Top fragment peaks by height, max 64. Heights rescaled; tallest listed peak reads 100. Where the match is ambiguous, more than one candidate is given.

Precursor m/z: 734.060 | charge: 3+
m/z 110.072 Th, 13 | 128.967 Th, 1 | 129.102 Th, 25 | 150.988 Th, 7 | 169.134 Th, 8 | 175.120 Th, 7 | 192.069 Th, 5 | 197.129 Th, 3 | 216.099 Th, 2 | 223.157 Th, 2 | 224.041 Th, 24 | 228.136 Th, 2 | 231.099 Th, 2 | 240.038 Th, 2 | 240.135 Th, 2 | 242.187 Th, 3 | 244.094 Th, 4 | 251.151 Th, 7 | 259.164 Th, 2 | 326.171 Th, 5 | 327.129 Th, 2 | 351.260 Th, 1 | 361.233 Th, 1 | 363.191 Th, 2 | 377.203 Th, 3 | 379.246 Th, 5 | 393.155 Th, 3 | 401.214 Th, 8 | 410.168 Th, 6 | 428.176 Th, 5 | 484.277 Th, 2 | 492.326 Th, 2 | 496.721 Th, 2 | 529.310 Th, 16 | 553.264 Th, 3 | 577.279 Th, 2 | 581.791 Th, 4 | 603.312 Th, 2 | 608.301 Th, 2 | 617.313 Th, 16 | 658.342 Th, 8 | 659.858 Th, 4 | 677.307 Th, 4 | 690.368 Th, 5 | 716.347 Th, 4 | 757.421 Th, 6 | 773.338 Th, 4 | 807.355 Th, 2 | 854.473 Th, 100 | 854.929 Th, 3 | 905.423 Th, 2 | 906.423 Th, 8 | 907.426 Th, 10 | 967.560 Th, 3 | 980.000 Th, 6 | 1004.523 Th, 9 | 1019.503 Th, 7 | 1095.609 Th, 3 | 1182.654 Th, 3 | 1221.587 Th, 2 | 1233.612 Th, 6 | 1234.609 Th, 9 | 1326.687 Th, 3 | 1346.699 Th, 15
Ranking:
1) KIHINMHGSSGALPVEKPER (0.99)
Mods: none | Matched intensity: 65% | Backbone bonds with an ion: 14 of 19 | Protein: Sucrose-6-phosphate hydrolase (sacA, P07819) | Neutral mass: 2199.158 Da | Order not shown by the fragments: K1-I2, N5-H7, G8-S9, P18-E19
Matched peaks: 175.120 -> y_1, 401.214 -> y_3, 529.310 -> y_4, 658.342 -> y_5, 757.421 -> y_6, 854.473 -> y_7, 967.560 -> y_8, 484.277 -> y_8++, 1095.609 -> y_10, 1182.654 -> y_11, 1326.687 -> y_13, 854.929 -> y_16++, 980.000 -> y_18++, 242.187 -> b_2, 379.246 -> b_3, 492.326 -> b_4, 581.791 -> b_11++, 1233.612 -> b_12, 617.313 -> b_12++, 1346.699 -> b_13, 361.233 -> b_3-H2O, 608.301 -> b_12-H2O++, 1004.523 -> b_19-H2O++, 169.134 -> int PV-CO, 197.129 -> int PV, 216.099 -> int SGA, 223.157 -> int IH-CO, 228.136 -> int IN, 251.151 -> int IH, 326.171 -> int PVE, 110.072 -> imm. H, 1234.609 -> b_12 13C

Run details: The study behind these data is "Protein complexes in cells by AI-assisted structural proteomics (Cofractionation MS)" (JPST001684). The sample was taken from Bacillus subtilis subsp. subtilis str. 168. Recorded for this sample: strain: 168. Cleavage enzyme: trypsin. The instrument was Q Exactive.